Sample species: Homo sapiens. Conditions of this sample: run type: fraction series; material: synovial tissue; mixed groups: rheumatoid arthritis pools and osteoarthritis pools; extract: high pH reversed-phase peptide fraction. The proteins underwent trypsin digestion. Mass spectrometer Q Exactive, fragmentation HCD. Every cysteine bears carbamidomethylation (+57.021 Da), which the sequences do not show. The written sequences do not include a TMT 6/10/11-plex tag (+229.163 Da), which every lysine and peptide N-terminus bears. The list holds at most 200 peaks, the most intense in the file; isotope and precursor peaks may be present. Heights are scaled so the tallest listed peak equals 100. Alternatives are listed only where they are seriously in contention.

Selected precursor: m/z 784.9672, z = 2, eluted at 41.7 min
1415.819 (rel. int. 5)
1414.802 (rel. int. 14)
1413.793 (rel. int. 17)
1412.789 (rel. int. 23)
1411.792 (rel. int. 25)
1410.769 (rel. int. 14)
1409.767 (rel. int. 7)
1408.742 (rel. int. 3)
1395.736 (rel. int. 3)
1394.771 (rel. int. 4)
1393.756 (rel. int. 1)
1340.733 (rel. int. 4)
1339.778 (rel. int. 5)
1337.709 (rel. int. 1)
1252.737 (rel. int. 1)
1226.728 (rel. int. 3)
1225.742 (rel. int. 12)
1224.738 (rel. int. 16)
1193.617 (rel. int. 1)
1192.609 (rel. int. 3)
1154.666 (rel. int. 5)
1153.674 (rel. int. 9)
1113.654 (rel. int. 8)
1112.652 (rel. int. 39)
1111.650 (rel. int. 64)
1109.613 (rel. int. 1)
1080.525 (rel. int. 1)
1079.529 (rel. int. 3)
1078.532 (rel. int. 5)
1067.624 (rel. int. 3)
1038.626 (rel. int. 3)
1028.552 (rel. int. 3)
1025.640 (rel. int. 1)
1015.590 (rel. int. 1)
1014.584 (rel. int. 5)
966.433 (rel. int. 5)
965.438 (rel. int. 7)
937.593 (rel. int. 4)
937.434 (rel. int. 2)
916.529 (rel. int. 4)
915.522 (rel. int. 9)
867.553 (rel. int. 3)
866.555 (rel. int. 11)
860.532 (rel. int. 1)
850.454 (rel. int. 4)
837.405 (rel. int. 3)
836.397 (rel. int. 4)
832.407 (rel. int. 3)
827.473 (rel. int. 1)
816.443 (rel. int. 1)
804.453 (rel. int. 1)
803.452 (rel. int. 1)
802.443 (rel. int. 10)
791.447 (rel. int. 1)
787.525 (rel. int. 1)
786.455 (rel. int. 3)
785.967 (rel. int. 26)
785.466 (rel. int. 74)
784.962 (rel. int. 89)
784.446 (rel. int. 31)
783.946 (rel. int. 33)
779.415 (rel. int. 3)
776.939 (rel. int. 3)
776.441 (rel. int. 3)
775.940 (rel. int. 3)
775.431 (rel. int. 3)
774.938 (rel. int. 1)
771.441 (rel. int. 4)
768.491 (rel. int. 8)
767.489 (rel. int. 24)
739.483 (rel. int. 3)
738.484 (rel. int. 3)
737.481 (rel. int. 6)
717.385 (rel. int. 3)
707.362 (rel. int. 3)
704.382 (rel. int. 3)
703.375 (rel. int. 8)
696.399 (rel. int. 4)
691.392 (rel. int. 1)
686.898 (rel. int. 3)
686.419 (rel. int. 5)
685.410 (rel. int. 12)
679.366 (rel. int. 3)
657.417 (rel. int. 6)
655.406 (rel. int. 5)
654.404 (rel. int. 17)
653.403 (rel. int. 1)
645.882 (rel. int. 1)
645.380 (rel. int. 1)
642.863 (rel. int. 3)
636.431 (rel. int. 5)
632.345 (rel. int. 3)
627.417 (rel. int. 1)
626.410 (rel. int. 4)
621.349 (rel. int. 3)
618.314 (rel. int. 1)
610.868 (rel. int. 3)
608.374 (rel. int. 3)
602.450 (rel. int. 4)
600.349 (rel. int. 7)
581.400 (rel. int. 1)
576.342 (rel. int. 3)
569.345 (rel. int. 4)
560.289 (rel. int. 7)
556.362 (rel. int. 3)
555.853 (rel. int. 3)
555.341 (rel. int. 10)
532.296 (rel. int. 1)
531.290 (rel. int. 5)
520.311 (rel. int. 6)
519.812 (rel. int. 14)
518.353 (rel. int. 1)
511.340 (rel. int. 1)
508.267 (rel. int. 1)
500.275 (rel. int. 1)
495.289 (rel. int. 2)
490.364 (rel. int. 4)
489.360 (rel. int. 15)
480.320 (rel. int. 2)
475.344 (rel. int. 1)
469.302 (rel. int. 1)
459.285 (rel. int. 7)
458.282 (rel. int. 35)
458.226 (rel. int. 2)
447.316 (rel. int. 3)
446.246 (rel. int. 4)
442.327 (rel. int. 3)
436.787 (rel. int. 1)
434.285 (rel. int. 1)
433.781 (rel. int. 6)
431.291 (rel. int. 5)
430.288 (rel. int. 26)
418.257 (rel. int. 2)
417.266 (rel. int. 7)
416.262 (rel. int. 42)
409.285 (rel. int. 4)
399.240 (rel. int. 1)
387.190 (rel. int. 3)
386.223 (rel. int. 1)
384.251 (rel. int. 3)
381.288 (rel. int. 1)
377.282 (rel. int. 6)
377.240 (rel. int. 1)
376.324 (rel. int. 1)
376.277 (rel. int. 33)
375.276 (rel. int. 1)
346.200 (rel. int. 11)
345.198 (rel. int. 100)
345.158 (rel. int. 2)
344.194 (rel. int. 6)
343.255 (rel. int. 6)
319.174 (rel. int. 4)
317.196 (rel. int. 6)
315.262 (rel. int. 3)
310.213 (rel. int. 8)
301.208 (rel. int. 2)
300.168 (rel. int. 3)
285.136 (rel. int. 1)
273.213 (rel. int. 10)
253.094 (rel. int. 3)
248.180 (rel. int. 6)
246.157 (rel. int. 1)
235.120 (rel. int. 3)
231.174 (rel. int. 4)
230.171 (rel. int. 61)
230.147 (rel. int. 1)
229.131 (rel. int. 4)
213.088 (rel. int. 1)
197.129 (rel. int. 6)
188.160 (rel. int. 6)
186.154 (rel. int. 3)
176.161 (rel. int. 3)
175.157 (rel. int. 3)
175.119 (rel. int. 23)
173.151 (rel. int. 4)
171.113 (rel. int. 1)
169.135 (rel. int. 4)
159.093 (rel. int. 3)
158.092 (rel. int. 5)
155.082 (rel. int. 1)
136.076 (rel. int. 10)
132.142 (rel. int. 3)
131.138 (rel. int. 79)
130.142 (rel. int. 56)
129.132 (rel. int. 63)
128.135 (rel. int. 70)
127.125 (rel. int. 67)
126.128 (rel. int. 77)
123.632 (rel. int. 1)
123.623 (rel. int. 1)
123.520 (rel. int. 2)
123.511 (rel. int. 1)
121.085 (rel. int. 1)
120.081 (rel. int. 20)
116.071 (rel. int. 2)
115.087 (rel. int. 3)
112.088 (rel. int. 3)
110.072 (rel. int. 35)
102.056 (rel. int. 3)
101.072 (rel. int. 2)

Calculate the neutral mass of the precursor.
1567.920 Da, the result of (m/z minus 1.00728) times 2.

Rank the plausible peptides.
DIPVLVATDVAAR - 99%

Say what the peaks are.
y1: 175.119
y2: 246.157
y3: 317.196
y4: 416.262
y5: 531.290
y7: 703.375
y8: 802.443
y9: 915.522
y11: 1111.650
y12: 1224.738
b1: 345.198
b2: 458.282
b4: 654.404
b5: 767.489
b6: 866.555
b7: 937.593
b9: 1153.674
b10: 1252.737
y1-NH3: 158.092
y2-NH3: 229.131
y3-NH3: 300.168
y4-NH3: 399.240
a2: 430.288
a4: 626.410
parent^2: 784.962
PV-CO internal: 169.135
VA internal: 171.113
PV internal: 197.129
IPV internal: 310.213
VATD internal: 387.190
PVLV internal: 409.285
PVLVA internal: 480.320
imm R-NH3: 112.088
tag ion: 230.171
reporter ion: 126.128
reporter ion: 127.125
reporter ion: 128.135
reporter ion: 129.132
reporter ion: 130.142
reporter ion: 131.138
reporter ion isotope: 132.142
tag ion isotope: 231.174
b1 isotope: 346.200
y4 isotope: 417.266
a2 isotope: 431.291
b2 isotope: 459.285
y5 isotope: 532.296
a4 isotope: 627.417
b4 isotope: 655.406
y7 isotope: 704.382
b5 isotope: 768.491
parent^2 isotope: 785.466
parent^2 2nd isotope: 785.967
y8 isotope: 803.452
y8 2nd isotope: 804.453
b6 isotope: 867.553
y9 isotope: 916.529
y11 isotope: 1112.652
y11 2nd isotope: 1113.654
y12 isotope: 1225.742

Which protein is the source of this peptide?
ATP-dependent RNA helicase DDX42 (DDX42, Q86XP3), residues 548 to 560.

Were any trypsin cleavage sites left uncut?
No missed sites.

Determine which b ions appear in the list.
b1, b2, b4, b5, b6, b7, b9 and b10.